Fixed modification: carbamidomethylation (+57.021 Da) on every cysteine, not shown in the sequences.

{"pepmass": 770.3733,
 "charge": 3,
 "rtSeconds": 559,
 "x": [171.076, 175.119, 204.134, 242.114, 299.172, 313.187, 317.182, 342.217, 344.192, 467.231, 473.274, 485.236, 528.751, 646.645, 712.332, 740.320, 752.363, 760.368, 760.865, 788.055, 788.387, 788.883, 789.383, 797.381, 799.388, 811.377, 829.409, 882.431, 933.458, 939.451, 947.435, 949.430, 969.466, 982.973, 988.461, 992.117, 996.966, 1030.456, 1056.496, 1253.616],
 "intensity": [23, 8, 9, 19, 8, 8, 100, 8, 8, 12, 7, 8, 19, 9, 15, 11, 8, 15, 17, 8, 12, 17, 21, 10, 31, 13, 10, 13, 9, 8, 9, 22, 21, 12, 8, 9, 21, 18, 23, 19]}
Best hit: GGLGSP(ox)GPKGDKGEP(ox)GGP(ox)GADGVP(ox)GK (low)
Ion assignments: 204.134 (y_2), 317.182 (y_3), 473.274 (y_5), 829.409 (y_9), 1056.496 (y_12), 528.751 (y_12++), 969.466 (y_21++), 485.236 (b_6), 939.451 (b_11), 1253.616 (b_14), 797.381 (b_18++), 947.435 (b_22++), 996.966 (b_23++), 299.172 (y_3-H2O), 467.231 (b_6-H2O), 988.461 (b_23-NH3++), 171.076 (internal P(ox)G), 242.114 (internal P(ox)GA)

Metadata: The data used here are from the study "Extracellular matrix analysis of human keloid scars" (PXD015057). Species sampled: Homo sapiens. Conditions of this sample: material: dermis (de-epithelialized skin); extract: 4 M guanidine hydrochloride (integral ECM fraction). Protein digestion was performed with trypsin. The experiment used Q Exactive as its mass spectrometer.